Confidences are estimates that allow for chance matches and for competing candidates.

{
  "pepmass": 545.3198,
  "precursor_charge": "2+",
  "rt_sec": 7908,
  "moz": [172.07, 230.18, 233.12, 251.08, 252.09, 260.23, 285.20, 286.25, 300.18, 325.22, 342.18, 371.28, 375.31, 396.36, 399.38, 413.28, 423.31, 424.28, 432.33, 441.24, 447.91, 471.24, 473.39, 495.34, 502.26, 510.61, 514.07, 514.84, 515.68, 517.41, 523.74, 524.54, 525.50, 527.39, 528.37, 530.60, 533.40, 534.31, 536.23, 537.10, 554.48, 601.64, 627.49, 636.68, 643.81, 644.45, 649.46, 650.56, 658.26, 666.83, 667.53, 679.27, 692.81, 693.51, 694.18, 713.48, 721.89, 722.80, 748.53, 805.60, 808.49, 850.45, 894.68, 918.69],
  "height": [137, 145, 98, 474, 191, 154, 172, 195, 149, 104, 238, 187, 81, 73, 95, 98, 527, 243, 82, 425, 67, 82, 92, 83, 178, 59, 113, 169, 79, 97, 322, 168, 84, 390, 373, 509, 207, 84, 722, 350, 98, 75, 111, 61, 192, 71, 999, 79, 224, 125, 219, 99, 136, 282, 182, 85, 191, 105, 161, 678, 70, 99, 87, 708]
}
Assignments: [(423.31, "y3 +FEK"), (649.46, "y5 +IL"), (748.53, "y6 +V"), (805.60, "y7 +G"), (918.69, "y8 +L"), (172.07, "b1 +(+43.01)-Q"), (285.20, "b2 +L"), (342.18, "b3 +G"), (441.24, "b4 +V"), (554.48, "b5 +I"), (667.53, "b6 +L"), (325.22, "b3-NH3 or y5^2")]
Match: (+43.01)-QLGVILFEK (90%)
PTMs: carbamylation on the N-terminus; Molecular formula: C51H84N12O14; Precursor error: +1.9 ppm; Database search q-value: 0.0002; Precursor neutral mass: 1088.625 Da

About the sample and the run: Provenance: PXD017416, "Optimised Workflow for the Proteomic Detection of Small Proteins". Organism of origin: Bacillus subtilis subsp. subtilis str. 168. Sample details: strain: 168 trp+; material: cells; extract: Lys-C digest; method: LTQ Orbitrap Elite, CID. How were the ions fragmented? By CID. Fragment m/z values are accurate only to about 0.5.